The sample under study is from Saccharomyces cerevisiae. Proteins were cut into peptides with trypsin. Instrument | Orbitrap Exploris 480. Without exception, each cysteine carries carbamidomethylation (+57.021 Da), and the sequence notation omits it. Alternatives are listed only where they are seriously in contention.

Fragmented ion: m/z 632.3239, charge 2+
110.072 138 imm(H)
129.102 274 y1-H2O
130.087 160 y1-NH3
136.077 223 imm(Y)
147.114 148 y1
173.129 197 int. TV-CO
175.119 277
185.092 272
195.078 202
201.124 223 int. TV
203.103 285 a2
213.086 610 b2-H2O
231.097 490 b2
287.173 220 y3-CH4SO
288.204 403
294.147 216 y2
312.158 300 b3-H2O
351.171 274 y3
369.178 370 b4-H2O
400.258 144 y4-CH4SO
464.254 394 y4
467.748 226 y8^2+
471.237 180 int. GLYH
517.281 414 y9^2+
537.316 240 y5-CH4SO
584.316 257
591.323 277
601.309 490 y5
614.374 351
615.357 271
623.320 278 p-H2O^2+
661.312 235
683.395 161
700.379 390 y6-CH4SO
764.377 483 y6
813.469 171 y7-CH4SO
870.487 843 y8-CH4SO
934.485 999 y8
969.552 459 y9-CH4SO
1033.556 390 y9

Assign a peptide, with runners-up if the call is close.
ETVGLYHLGM[+15.9949]K
Posterior probability: 0.99
Next best: none